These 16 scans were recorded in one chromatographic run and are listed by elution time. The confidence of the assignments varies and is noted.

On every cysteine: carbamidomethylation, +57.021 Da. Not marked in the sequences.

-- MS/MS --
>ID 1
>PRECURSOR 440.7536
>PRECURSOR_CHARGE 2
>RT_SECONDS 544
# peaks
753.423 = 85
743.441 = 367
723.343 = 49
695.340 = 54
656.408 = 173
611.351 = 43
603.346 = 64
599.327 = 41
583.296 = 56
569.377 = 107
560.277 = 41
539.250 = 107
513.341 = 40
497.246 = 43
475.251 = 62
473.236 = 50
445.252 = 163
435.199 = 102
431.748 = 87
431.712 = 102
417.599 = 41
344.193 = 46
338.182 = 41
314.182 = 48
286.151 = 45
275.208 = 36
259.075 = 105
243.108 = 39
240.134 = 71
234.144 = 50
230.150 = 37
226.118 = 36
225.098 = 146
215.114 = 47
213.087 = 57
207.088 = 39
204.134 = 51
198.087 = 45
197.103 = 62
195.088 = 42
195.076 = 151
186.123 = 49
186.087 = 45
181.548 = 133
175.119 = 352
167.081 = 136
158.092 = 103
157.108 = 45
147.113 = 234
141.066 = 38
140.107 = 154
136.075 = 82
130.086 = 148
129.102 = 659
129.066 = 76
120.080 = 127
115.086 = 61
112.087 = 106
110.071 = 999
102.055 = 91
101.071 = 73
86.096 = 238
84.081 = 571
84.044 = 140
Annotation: 175.12 y1+ +R | 569.38 y4+ +PK(prop)I | 656.41 y5+ +S | 743.44 y6+ +S | 225.10 b2+ +HS | 157.11 y1-H2O+ | 158.09 y1-NH3+ | 207.09 b2-H2O+ | 197.10 a2+ | 431.75 p-H2O++ | 86.10 immonium L/I | 110.07 immonium H | 112.09 immonium R-NH3
Top candidate: HSSPK(prop)IR
Confidence: 90%

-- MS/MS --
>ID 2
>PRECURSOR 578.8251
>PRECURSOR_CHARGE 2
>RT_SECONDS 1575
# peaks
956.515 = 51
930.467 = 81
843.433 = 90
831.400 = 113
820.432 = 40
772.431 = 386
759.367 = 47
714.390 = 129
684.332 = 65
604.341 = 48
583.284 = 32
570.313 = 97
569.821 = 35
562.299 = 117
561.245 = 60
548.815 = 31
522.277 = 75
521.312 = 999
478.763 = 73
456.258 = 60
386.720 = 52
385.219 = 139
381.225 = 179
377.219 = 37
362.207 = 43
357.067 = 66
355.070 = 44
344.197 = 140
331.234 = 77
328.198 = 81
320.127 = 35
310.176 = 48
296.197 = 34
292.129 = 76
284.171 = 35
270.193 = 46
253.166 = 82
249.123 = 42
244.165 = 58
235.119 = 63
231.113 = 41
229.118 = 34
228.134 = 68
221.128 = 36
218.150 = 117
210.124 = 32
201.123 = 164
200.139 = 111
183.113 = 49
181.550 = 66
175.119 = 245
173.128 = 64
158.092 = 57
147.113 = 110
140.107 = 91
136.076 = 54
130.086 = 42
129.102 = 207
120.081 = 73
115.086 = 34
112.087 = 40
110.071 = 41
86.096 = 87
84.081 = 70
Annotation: 175.12 y1+ +R | 604.34 y5+ | 772.43 y7+ +PA | 386.72 y7++ | 521.31 y9++ +LR | 229.12 b2+ +DL | 385.22 b3+ +R | 158.09 y1-NH3+ | 456.26 y8-NH3++ | 201.12 a2+ | 569.82 p-H2O++ | 570.31 p-NH3++ | 270.19 int LR | 86.10 immonium L/I | 112.09 immonium R-NH3
Top candidate: DLRPAGSK(prop)TR
Confidence: 80%
Competing matches: other - 20%

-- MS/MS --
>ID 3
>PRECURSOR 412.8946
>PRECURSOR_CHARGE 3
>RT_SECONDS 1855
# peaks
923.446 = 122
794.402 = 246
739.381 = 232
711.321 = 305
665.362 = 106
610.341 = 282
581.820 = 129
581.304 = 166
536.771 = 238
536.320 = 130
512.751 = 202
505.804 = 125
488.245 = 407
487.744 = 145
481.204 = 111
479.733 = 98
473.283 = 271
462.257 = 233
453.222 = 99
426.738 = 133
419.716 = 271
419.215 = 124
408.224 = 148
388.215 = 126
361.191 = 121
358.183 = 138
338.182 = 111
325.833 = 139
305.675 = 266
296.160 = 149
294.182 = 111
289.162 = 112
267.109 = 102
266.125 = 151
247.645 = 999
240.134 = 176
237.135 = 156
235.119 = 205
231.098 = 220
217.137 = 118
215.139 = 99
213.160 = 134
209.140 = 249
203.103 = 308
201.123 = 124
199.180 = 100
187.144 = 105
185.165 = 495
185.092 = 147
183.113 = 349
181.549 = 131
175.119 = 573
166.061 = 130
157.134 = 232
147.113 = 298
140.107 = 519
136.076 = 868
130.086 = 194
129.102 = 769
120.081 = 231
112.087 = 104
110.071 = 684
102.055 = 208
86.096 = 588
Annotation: 175.12 y1+ +R | 289.16 y2+ +N | 473.28 y3+ +K(prop) | 610.34 y4+ +H | 305.68 y4++ | 739.38 y5+ +E | 426.74 y6++ +L | 462.26 y7++ +A | 361.19 y5-H2O++ | 296.16 b2-H2O+ | 102.06 a1+ | 86.10 immonium L/I | 110.07 immonium H | 112.09 immonium R-NH3
Top candidate: EK(prop)ALEHK(prop)NR
Confidence: 90%

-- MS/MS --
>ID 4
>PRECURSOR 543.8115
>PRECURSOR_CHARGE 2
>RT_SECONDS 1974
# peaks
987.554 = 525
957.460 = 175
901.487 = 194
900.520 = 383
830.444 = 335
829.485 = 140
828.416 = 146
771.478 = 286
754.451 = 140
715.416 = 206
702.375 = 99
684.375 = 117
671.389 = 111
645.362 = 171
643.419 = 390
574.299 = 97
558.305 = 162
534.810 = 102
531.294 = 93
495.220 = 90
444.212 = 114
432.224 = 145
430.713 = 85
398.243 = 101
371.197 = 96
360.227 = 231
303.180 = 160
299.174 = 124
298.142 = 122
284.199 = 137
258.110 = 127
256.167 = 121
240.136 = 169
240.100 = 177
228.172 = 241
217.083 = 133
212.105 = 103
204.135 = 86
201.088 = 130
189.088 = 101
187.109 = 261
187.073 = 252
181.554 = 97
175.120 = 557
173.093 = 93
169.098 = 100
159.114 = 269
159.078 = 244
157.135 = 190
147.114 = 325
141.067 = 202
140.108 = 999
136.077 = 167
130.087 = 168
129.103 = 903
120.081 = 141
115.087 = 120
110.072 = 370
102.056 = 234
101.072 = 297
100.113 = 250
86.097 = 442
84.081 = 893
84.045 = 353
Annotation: 147.11 y1+ +K | 360.23 y3+ +NV | 643.42 y5+ +VK(prop) | 771.48 y6+ +Q | 900.52 y7+ +E | 987.55 y8+ +S | 187.11 b2+ +VS | 444.21 b4+ +EQ | 129.10 y1-H2O+ | 130.09 y1-NH3+ | 228.17 y2-H2O+ | 754.45 y6-NH3+ | 169.10 b2-H2O+ | 298.14 b3-H2O+ | 159.11 a2+ | 534.81 p-H2O++ | 398.24 int VK(prop)N | 84.05 immonium E-H2O | 84.08 immonium K-NH3 | 101.07 immonium Q | 102.06 immonium E
Top candidate: VSEQVK(prop)NVK
Confidence: 90%

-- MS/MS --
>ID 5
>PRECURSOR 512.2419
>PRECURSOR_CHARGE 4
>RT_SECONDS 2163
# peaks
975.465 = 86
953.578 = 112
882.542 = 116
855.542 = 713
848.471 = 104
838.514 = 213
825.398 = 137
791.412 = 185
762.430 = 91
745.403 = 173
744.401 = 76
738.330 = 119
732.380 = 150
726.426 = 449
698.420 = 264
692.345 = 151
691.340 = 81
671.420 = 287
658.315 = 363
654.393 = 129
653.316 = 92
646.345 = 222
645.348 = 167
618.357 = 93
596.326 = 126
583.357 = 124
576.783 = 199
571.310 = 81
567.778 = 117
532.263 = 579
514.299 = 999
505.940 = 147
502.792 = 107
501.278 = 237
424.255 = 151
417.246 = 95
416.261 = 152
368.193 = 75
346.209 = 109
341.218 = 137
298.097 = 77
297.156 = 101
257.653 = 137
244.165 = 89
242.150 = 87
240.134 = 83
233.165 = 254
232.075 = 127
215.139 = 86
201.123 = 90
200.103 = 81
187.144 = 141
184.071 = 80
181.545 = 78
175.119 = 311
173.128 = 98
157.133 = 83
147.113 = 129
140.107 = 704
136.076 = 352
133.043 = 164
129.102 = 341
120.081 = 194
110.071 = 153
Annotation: 175.12 y1+ +R | 501.28 y4+ +PTQ | 726.43 y6+ +PK | 576.78 y9++ +ECH | 658.32 y10++ +Y | 738.33 y11++ +C | 242.15 b2+ +K(prop)G | 341.22 b3+ +V | 571.31 b5+ +TE | 567.78 y9-H2O++ | 424.26 b4-H2O+ | 157.13 a1+ | 110.07 immonium H | 133.04 immonium C(cam) | 136.08 immonium Y
Top candidate: K(prop)GVTECYECHPKPTQR
Confidence: 85%
Competing matches: other - 15%

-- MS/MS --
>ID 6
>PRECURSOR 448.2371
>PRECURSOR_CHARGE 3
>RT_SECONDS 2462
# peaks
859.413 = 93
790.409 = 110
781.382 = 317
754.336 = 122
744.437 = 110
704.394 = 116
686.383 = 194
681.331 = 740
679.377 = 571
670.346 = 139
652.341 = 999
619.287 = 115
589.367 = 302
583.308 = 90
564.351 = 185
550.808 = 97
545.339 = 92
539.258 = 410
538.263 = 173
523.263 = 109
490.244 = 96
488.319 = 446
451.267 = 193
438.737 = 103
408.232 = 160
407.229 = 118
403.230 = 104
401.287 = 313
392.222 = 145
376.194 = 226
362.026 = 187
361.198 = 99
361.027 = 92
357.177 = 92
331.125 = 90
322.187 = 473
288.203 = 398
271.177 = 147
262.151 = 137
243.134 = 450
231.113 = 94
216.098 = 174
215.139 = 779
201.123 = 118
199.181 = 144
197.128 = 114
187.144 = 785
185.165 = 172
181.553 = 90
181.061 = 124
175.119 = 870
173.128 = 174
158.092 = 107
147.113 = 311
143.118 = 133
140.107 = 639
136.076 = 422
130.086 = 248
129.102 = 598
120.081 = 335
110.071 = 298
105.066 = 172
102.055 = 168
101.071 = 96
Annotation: 175.12 y1+ +R | 288.20 y2+ +I | 401.29 y3+ +L | 488.32 y4+ +S | 589.37 y5+ +T | 704.39 y6+ +D | 322.19 b2+ +HK(prop) | 538.26 b4+ +SE | 754.34 b6+ +TD | 158.09 y1-NH3+ | 271.18 y2-NH3+ | 686.38 y6-H2O+ | 102.06 immonium E | 110.07 immonium H
Top candidate: HK(prop)SETDTSLIR
Confidence: 90%

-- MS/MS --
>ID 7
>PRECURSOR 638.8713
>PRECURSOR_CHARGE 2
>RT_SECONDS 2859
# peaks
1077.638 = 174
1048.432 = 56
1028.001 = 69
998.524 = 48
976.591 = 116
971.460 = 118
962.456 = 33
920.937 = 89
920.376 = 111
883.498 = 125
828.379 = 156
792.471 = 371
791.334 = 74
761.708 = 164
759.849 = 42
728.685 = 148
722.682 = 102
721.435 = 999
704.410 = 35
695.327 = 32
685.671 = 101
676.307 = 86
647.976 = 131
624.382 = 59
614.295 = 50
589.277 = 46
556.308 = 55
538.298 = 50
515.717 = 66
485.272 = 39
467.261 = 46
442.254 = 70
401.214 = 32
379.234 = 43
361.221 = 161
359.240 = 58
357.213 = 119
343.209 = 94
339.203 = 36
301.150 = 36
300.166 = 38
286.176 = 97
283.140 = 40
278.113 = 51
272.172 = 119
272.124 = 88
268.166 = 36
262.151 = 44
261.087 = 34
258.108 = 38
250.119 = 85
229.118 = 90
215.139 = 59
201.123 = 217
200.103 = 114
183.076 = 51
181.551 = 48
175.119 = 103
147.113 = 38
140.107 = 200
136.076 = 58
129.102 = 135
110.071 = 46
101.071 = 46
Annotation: 175.12 y1+ +R | 343.21 y3+ +PA | 624.38 y5+ +PK(prop) | 721.44 y6+ +P | 361.22 y6++ | 792.47 y7+ +A | 976.59 y8+ +K(prop) | 1077.64 y9+ +T | 200.10 b2+ +AQ | 301.15 b3+ +T | 485.27 b4+ +K(prop) | 556.31 b5+ +A | 704.41 y6-NH3+ | 183.08 b2-NH3+ | 283.14 b3-H2O+ | 467.26 b4-H2O+ | 538.30 b5-H2O+ | 268.17 int TK(prop)-H2O | 286.18 int TK(prop) | 339.20 int TK(prop)A-H2O | 357.21 int TK(prop)A | 379.23 int PPK(prop) | 101.07 immonium Q
Top candidate: AQTK(prop)APPK(prop)PAR
Confidence: 90%

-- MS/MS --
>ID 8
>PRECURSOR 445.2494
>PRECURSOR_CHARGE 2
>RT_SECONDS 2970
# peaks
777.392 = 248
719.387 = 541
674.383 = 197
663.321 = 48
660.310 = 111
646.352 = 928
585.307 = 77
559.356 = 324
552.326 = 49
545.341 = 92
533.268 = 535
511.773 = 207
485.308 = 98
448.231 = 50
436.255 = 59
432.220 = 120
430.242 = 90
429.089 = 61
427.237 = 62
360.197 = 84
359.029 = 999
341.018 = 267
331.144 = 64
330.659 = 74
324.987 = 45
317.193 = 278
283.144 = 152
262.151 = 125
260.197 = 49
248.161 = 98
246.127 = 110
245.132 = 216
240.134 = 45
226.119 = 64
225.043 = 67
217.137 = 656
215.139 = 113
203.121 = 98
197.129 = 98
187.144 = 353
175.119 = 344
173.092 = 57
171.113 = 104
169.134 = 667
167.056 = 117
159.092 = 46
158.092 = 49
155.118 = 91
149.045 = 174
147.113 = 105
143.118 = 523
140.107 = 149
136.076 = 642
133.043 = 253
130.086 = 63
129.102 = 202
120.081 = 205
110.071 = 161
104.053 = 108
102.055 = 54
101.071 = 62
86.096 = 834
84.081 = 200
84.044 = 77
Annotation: 175.12 y1+ +R | 262.15 y2+ +S | 559.36 y4+ +LK(prop) | 719.39 y5+ +C | 360.20 y5++ | 171.11 b2+ +GL | 331.14 b3+ +C | 158.09 y1-NH3+ | 143.12 a2+ | 86.10 immonium L/I | 133.04 immonium C(cam)
Top candidate: GLCLK(prop)SR
Confidence: 45%
Competing matches: GLCIK(prop)SR - 45%

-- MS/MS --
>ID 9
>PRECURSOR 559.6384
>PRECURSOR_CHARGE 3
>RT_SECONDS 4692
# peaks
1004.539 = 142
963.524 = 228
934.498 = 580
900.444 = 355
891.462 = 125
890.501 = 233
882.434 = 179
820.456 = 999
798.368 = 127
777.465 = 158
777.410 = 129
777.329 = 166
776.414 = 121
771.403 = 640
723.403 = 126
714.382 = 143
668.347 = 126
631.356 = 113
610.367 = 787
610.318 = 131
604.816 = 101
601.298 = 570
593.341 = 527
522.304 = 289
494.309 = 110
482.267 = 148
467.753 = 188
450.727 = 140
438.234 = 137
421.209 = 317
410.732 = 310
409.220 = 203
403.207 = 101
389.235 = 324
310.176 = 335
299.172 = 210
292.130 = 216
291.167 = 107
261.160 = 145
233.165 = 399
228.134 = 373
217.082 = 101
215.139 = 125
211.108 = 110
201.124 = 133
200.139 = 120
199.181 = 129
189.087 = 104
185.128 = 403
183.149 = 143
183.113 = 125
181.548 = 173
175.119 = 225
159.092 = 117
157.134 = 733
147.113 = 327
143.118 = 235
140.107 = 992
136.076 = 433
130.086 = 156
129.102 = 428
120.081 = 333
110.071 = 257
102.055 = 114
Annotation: 147.11 y1+ +K | 310.18 y2+ +Y | 438.23 y3+ +Q | 601.30 y4+ +Y | 714.38 y5+ +L | 771.40 y6+ +G | 900.44 y7+ +E | 450.73 y7++ | 185.13 b1+ +(prop)-K | 409.22 b3+ +SH | 522.30 b4+ +L | 593.34 b5+ +A | 777.47 b6+ +K(prop) | 389.24 b6++ | 963.52 b8+ +EG | 482.27 b8++ | 129.10 y1-H2O+ | 130.09 y1-NH3+ | 421.21 y3-NH3+ | 211.11 y3-NH3++ | 882.43 y7-H2O+ | 157.13 a1+ | 494.31 a4+ | 292.13 int YQ | 102.06 immonium E | 110.07 immonium H | 136.08 immonium Y
Top candidate: (prop)-KSHLAK(prop)EGLYQYK
Confidence: 50%
Competing matches: K(prop)SHLAK(prop)EGLYQYK - 40%

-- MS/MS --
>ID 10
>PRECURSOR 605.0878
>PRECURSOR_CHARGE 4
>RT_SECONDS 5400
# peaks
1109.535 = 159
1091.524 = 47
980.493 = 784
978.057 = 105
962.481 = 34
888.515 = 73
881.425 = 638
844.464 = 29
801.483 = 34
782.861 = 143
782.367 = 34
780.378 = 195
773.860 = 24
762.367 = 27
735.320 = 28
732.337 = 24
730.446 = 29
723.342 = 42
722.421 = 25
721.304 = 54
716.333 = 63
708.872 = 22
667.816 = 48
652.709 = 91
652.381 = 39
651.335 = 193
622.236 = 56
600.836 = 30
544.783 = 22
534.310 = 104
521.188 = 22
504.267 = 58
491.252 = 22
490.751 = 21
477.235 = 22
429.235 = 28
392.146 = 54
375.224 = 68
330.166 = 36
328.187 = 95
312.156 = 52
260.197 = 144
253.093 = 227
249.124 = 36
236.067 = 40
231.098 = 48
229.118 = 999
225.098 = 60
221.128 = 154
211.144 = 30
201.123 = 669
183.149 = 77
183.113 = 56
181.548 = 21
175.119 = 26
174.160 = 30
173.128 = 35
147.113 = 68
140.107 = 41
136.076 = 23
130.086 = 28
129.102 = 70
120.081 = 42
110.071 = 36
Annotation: 147.11 y1+ +K | 260.20 y2+ +L | 730.45 y6+ | 801.48 y7+ +A | 888.52 y8+ +S | 978.06 y17++ | 652.38 y17+++ | 722.42 y19+++ +PL | 253.09 b2+ +DH | 708.87 b12++ | 129.10 y1-H2O+ | 130.09 y1-NH3+ | 225.10 a2+ | 600.84 p-NH3++++ | 110.07 immonium H
Top candidate: DHPLPEVAHVK(prop)HLSASQK(prop)ALK
Confidence: 35%
Competing matches: other - 65%

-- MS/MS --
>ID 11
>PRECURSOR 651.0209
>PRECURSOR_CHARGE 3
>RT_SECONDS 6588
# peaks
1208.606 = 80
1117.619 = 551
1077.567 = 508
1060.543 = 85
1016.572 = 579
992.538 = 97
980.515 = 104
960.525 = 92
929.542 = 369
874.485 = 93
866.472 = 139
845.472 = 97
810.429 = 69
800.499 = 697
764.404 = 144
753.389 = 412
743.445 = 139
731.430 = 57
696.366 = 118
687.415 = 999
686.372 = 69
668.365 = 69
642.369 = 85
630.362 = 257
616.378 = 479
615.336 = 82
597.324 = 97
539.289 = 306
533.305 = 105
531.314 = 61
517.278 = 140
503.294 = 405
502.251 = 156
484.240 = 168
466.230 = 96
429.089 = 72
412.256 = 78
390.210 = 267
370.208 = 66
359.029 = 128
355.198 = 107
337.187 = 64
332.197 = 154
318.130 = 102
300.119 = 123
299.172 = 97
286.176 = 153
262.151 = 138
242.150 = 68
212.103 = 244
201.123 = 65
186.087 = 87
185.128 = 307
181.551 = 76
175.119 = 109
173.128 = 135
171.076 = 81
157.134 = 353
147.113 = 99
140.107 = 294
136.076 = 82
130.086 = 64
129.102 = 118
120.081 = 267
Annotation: 147.11 y1+ +K | 533.31 y5+ | 696.37 y6+ +Y | 753.39 y7+ +G | 866.47 y8+ +I | 980.52 y9+ +N | 1077.57 y10+ +P | 539.29 y10++ | 1208.61 y11+ +M | 810.43 y15++ | 332.20 b2+ +FK(prop) | 517.28 b4+ +GQ | 630.36 b5+ +I | 743.45 b6+ +L | 874.49 b7+ +M | 129.10 y1-H2O+ | 130.09 y1-NH3+ | 1060.54 y10-NH3+ | 299.17 int GQI | 370.21 int K(prop)GQ | 412.26 int GQIL | 120.08 immonium F | 136.08 immonium Y
Top candidate: FK(prop)GQILMPNIGYGSNKK
Confidence: 85%
Competing matches: other - 15%

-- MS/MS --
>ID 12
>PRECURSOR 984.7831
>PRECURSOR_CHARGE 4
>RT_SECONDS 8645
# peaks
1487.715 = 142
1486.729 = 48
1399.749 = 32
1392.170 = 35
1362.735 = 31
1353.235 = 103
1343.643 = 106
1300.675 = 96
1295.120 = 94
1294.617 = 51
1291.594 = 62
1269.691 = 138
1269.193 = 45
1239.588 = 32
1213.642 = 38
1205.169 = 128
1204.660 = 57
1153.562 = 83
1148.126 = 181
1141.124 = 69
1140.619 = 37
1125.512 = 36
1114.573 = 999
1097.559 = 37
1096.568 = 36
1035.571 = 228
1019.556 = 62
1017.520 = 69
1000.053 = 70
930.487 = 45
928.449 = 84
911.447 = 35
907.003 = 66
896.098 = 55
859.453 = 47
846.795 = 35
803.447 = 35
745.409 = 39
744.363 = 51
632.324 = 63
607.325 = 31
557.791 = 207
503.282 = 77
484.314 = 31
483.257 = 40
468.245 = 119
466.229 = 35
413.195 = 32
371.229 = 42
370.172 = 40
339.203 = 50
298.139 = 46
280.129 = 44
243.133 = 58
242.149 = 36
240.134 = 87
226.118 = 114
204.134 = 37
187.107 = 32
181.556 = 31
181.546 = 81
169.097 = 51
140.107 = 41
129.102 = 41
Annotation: 204.13 y2+ +GK | 503.28 y5+ +GLE | 632.32 y6+ +E | 745.41 y7+ +I | 859.45 y8+ +N | 930.49 y9+ +A | 1017.52 y10+ +S | 1114.57 y11+ +P | 557.79 y11++ | 1213.64 y12+ +V | 607.33 y12++ | 1300.68 y13+ +S | 1399.75 y14+ +V | 187.11 b2+ +VS | 1000.05 b20++ | 1035.57 b21++ +A | 1148.13 b23++ +PQ | 1204.66 b24++ +L | 803.45 b24+++ | 1269.19 b25++ +E | 129.10 y1-H2O+ | 1096.57 y11-H2O+ | 169.10 b2-H2O+ | 240.13 b3-H2O+ | 466.23 b5-H2O+ | 1353.24 b27-H2O++ | 226.12 int PQ | 242.15 int K(prop)G | 243.13 int LE | 280.13 int APE-H2O | 298.14 int APE | 339.20 int PQL | 370.17 int PSAN | 468.25 int PQLE | 483.26 int PSANI | 1205.17 b24++ isotope
Top candidate: VSAPEVSVGHK(prop)GGKPGLTIQAPQLEVSVPSANIEGLEGK
Confidence: 20%
Competing matches: VSAPEVSVGHKGGK(prop)PGLTIQAPQLEVSVPSANIEGLEGK - 15%; other - 65%

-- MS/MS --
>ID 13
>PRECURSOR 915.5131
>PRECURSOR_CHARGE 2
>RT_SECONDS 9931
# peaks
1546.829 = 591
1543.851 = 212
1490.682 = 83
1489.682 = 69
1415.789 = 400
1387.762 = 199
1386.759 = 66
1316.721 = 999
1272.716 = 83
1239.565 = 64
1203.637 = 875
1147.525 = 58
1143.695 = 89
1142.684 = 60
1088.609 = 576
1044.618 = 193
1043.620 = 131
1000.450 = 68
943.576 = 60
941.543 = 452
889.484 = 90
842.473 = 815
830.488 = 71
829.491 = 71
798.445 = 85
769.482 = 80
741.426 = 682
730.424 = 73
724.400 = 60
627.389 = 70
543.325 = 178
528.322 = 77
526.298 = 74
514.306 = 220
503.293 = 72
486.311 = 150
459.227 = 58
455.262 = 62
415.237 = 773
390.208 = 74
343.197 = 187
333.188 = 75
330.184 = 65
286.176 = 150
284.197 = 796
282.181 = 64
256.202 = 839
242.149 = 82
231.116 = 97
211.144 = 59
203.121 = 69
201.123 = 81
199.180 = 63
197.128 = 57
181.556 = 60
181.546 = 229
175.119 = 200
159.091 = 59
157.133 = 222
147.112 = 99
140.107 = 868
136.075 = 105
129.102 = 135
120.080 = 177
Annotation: 175.12 y1+ +R | 333.19 y3+ +GT | 543.33 y5+ +PL | 741.43 y7+ +PT | 842.47 y8+ +T | 941.54 y9+ +V | 1088.61 y10+ +F | 1203.64 y11+ +D | 1316.72 y12+ +L | 1415.79 y13+ +V | 1546.83 y14+ +M | 284.20 b2+ +K(prop)V | 415.24 b3+ +M | 514.31 b4+ +V | 627.39 b5+ +L | 889.48 b7+ +DF | 526.30 y5-NH3+ | 724.40 b6-H2O+ | 157.13 a1+ | 256.20 a2+ | 486.31 a4+ | 201.12 int VT | 203.12 int VM-CO | 211.14 int PL | 231.12 int VM | 330.18 int VMV | 459.23 int MVLD | 120.08 immonium F
Top candidate: K(prop)VMVLDFVTPTPLGTR
Confidence: 85%
Competing matches: other - 15%

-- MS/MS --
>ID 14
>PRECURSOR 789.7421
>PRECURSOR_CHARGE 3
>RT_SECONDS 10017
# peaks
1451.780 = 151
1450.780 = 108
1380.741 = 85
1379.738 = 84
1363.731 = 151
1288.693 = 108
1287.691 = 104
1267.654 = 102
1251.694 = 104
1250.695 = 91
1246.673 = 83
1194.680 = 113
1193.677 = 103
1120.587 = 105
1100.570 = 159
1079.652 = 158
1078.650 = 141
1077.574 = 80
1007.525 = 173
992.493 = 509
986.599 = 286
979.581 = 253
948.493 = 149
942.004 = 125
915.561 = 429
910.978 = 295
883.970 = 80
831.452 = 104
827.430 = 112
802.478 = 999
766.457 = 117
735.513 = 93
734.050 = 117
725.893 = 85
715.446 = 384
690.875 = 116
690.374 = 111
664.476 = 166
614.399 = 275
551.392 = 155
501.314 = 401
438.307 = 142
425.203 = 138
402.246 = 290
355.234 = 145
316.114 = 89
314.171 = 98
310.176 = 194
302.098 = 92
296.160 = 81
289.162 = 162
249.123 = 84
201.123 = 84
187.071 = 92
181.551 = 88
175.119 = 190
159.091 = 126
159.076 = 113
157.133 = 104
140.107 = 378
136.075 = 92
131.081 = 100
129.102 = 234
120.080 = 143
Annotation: 310.18 y2+ +YK | 425.20 y3+ +D | 992.49 y8+ | 1120.59 y9+ +K | 1267.65 y10+ +F | 827.43 y13++ +SLW | 883.97 y14++ +I | 948.49 y15++ +E | 159.08 b2+ +SA | 1100.57 b9+ | 129.10 y1-H2O+ | 131.08 a2+ | 120.08 immonium F | 136.08 immonium Y | 159.09 immonium W
Top candidate: SAEK(prop)EISLWFKPEELVDYK
Confidence: 85%
Competing matches: other - 15%

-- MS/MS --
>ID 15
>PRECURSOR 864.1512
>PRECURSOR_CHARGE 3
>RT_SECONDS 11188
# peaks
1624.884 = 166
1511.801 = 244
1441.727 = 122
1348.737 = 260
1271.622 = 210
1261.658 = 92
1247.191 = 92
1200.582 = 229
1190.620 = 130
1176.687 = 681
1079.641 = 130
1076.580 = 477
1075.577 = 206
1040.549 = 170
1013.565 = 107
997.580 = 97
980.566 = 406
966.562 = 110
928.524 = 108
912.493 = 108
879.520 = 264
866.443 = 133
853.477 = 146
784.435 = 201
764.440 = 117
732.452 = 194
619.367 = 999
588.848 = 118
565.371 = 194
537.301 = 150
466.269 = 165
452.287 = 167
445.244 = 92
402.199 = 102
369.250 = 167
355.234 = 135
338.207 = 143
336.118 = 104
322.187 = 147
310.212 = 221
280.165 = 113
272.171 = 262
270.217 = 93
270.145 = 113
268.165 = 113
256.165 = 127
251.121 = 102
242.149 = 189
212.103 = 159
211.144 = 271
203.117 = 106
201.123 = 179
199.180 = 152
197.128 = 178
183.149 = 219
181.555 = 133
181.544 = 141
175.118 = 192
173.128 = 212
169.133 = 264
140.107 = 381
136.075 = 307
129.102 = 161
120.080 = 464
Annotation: 175.12 y1+ +R | 272.17 y2+ +P | 619.37 y5+ +PHL | 732.45 y6+ +L | 879.52 y7+ +F | 980.57 y8+ +T | 1176.69 y10+ +PV | 588.85 y10++ | 1348.74 y12+ +GD | 1624.88 y14+ +IY | 201.12 b2+ +IS | 402.20 b4+ +SN | 853.48 b8+ | 966.56 b9+ +I | 1079.64 b10+ +I | 1511.80 b14+ | 270.15 b3-H2O+ | 173.13 a2+ | 169.13 int PV-CO | 183.15 int LP-CO | 197.13 int PV | 211.14 int LP | 212.10 int NP | 256.17 int AK(prop) | 268.17 int PVA | 336.12 int YGD | 355.23 int VAK(prop) | 369.25 int AK(prop)I | 445.24 int PVTF | 452.29 int PVAK(prop) | 565.37 int PVAK(prop)I | 120.08 immonium F | 136.08 immonium Y
Top candidate: ISSNPVAK(prop)IIYGDPVTFLPHLPR
Confidence: 90%

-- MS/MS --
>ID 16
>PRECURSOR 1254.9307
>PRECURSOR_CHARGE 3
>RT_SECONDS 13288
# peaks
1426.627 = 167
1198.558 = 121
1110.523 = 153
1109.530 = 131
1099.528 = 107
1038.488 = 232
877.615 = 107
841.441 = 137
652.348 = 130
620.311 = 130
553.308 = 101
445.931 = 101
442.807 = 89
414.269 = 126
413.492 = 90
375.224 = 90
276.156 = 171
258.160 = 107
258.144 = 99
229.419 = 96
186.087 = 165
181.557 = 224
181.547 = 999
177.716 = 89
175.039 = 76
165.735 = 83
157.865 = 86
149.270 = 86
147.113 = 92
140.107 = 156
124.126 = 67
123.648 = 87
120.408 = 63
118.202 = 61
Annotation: 147.11 y1+ +K | 276.16 y2+ +E | 375.22 y3+ +V | 620.31 y5+ +NM | 1038.49 y9+ | 1109.53 y10+ +A | 1426.63 y13+ +DAM | 186.09 b2+ +NA | 841.44 b9+ | 258.14 y2-H2O+
Top candidate: NAGVEGSLIVEK(prop)IMQSSSEVGYDAMAGDFVNMVEK via the M+2 peak
Confidence: 40%
Competing matches: other - 60%

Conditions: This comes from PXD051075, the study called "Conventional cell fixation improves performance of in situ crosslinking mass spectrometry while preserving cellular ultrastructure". Organisms in this study: Escherichia coli and Homo sapiens. Sample details: strain: A549; material: cells; treatment: 4% formaldehyde fixation; dose: 1 mM labeling reagent; time: 30 min labeling; medium: Ham's F-12K with 10% FBS. The enzyme used for digestion was trypsin. The instrument was Orbitrap Eclipse, and the fragmentation method was HCD.